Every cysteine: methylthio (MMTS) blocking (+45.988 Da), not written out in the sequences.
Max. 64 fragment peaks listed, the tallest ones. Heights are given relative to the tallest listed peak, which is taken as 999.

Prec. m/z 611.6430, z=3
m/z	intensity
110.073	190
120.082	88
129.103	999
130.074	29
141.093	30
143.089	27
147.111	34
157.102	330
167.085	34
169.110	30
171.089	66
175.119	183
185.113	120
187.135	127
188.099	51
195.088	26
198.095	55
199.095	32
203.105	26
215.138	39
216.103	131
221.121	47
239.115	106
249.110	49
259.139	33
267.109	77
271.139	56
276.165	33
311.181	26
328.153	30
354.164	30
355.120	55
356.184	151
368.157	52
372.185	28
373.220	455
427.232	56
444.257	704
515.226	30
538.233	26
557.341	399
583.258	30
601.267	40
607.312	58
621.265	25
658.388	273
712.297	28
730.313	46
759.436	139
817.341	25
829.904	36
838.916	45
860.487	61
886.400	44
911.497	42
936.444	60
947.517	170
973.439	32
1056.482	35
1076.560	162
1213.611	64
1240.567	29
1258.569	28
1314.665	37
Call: GVNTFTHESTTTIAPTR [confident, 99%]
PTMs: none
Matched intensity: 72%
Bonds covered: 15 of 16
Protein match: PR10 (LOC102582578, M0ZMA9)
Organism: Solanum tuberosum
Stretches of unproven order: G1-V2
Assignments:
175.119 → y1
276.165 → y2
373.220 → y3
444.257 → y4
557.341 → y5
658.388 → y6
759.436 → y7
860.487 → y8
947.517 → y9
1076.560 → y10
1213.611 → y11
607.312 → y11^2
1314.665 → y12
838.916 → y15^2
271.139 → b3
372.185 → b4
886.400 → b8
973.439 → b9
829.904 → b16^2
259.139 → y2-NH3
130.074 → y2-NH3^2
427.232 → y4-NH3
1056.482 → b10-H2O
1258.569 → b12-H2O
129.103 → a2
215.138 → int TI
239.115 → int TH
267.109 → int HE
368.157 → int THE
515.226 → int FTHE
110.073 → H immonium
120.082 → F immonium

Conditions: Species of origin: Solanum tuberosum. Experimental condition: material: tuber tissue. The proteins were cleaved with trypsin. Spectra from Q Exactive.